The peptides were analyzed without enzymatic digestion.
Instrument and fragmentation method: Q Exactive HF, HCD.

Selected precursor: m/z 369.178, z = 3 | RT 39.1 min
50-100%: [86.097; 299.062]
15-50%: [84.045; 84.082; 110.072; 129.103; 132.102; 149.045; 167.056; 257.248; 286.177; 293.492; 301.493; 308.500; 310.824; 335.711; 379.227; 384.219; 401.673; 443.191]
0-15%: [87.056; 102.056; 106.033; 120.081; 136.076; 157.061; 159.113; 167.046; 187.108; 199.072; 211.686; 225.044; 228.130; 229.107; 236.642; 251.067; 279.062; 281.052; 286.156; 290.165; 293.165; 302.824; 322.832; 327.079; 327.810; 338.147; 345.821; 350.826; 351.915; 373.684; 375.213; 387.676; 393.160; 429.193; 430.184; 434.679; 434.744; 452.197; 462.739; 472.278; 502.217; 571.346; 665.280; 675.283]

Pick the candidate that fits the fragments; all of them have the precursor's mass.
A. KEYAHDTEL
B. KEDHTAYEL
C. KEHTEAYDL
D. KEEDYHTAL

Which one? D, KEEDYHTAL. Matched b and y ions by option: 1 for A, 1 for B, 1 for C and 5 for D.

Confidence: 0.98
Peaks accounted for: 132.102 y1, 502.217 b4, 665.280 b5, 401.673 b6++, 452.197 b7++, 286.177 y3-H2O, 393.160 b6-NH3++, 443.191 b7-H2O++, 84.045 E-H2O immonium, 84.082 K-NH3 immonium, 86.097 L/I immonium, 102.056 E immonium, 110.072 H immonium, 136.076 Y immonium